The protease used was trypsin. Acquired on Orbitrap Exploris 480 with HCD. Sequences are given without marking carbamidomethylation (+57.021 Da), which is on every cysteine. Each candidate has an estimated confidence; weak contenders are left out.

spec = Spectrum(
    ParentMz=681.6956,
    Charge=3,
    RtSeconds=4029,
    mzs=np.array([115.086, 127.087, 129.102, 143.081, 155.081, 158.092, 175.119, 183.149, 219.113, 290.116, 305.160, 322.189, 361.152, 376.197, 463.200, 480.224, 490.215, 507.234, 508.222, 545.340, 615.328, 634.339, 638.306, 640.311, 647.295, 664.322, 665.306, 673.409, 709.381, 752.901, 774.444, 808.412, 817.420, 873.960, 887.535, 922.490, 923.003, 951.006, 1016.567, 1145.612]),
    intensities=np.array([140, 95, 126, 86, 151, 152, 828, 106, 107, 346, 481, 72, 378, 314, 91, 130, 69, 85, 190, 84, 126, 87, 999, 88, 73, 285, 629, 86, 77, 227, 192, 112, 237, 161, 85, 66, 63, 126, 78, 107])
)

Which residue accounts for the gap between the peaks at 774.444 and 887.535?
Spacing 113.091 -> leucine or isoleucine (L/I), residue mass 113.084.

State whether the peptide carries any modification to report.
No.

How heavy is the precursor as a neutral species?
That works out to 2042.065 Da: (m/z − 1.00728) × 3.

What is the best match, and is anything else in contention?
AAGPLESSGKEEITQLKER (prob. 99%)

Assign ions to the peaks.
175.119 = y1+, 545.340 = y4+, 774.444 = y6+, 887.535 = y7+, 1016.567 = y8+, 1145.612 = y9+, 709.381 = y12++, 752.901 = y13++, 817.420 = y14++, 873.960 = y15++, 922.490 = y16++, 615.328 = y16+++, 951.006 = y17++, 634.339 = y17+++, 143.081 = b2+, 158.092 = y1-NH3+, 808.412 = y14-H2O++, 115.086 = a2+